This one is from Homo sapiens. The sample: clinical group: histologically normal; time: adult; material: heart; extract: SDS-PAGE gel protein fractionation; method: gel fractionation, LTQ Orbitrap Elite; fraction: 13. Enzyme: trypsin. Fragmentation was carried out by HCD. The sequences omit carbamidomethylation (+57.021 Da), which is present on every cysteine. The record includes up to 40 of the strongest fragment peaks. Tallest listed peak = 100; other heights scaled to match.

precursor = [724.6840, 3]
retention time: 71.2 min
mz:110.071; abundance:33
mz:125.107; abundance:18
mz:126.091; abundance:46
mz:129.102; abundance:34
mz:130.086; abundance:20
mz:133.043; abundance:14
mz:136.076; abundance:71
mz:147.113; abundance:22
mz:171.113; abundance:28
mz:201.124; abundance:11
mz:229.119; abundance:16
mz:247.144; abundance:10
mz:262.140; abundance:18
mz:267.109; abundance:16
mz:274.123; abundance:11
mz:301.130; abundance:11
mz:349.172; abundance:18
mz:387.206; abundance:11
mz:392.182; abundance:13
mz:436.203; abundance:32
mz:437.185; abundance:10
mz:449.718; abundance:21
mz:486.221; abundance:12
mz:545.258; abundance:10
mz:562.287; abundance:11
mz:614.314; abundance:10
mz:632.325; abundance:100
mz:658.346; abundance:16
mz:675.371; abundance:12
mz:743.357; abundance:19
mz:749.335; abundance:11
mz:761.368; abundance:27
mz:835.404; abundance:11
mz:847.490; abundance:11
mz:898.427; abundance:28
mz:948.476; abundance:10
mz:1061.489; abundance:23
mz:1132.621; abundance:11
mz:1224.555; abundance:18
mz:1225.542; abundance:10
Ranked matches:
  (ac)-KYDLLCLYYHEPVSSDK (confidence 0.99)
Modifications: acetylation on the N-terminus
Formula: C99H146N22O31S
Bond coverage: 13 of 16
Species: Homo sapiens
Observed mass: 2171.030 Da
Order not fixed by the main ion series: Y2-L4, P12-V13
Labelled peaks: immonium H = 110.071, y1-H2O = 129.102, y1-NH3 = 130.086, immonium C(cam) = 133.043, immonium Y = 136.076, y1 = 147.113, b1 = 171.113, internal-DL-CO = 201.124, internal-DL = 229.119, y2 = 262.140, internal-HE = 267.109, internal-LC = 274.123, internal-YH = 301.130, y3 = 349.172, internal-LLC = 387.206, internal-YDL = 392.182, y4 = 436.203, internal-CLY = 437.185, y8++ = 449.718, internal-PVSSD = 486.221, b4-NH3 = 545.258, b4 = 562.287, y6-H2O = 614.314, y6 = 632.325, b5-NH3 = 658.346, b5 = 675.371, y7-H2O = 743.357, y12++ = 749.335, y7 = 761.368, b6 = 835.404, y8 = 898.427, y9 = 1061.489, y10 = 1224.555